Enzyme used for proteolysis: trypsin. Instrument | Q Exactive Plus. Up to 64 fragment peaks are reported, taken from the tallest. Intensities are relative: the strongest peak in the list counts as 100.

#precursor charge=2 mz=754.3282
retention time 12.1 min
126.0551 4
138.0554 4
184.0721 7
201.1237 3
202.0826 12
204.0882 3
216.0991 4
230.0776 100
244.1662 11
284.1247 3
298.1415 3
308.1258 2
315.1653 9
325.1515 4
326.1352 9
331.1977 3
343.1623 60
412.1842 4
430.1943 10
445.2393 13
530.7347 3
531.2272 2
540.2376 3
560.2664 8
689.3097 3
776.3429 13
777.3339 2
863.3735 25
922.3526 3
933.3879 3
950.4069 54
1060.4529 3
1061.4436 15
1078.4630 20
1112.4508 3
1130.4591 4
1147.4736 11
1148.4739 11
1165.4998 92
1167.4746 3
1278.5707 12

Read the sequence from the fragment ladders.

The precursor ion (m/z 754.3282, charge 2+) has a neutral mass of 1506.642 Da.

We read the y series from the C-terminus, starting from water plus a proton (19.018):
y2 244.1662: +225.1484 = possibly K + P (order not shown)
y3 331.1977: +87.0315 = S
y4 445.2393: +114.0416 = N
y5 560.2664: +115.0271 = D
y6 689.3097: +129.0433 = E
y7 776.3429: +87.0332 = S
y8 863.3735: +87.0306 = S
y9 950.4069: +87.0334 = S
y10 1078.4630: +128.0561 = Q
y11 1165.4998: +87.0368 = S
y12 1278.5707: +113.0709 = L/I
How far from the last y ion to MH+? 229.08 = possibly D + N (order not shown)

b series | from N-terminus | start H+ (1.007):
b2 230.0776: +229.0703 = possibly D + N (order not shown)
b3 343.1623: +113.0847 = L/I
b4 430.1943: +87.0320 = S

That gives [gap 229.0703]LSQSSSEDNS[gap 225.1484]; these steps do not settle the rest. Mass does not tell L from I, so L stands for either.

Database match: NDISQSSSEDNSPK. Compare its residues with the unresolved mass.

ND accounts for the 229.0703 gap (calc. 229.070).
PK accounts for the 225.1484 gap (calc. 225.148).
Its calculated mass is 1506.643 Da, and the precursor gives 1506.642.

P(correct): 0.99
Annotation: 201.1237 -> internal IS, 202.0826 -> a2, 216.0991 -> internal SQ, 230.0776 -> b2, 244.1662 -> y2, 315.1653 -> a3, 325.1515 -> b3-18, 326.1352 -> b3-17, 331.1977 -> y3, 343.1623 -> b3, 412.1842 -> b4-18, 430.1943 -> b4, 445.2393 -> y4, 530.7347 -> y10-18^2, 531.2272 -> y10-17^2, 540.2376 -> b5-18, 560.2664 -> y5, 689.3097 -> y6, 776.3429 -> y7, 863.3735 -> y8, 933.3879 -> y9-17, 950.4069 -> y9, 1060.4529 -> y10-18, 1061.4436 -> y10-17, 1078.4630 -> y10, 1147.4736 -> y11-18, 1148.4739 -> y11-17, 1165.4998 -> y11, 1278.5707 -> y12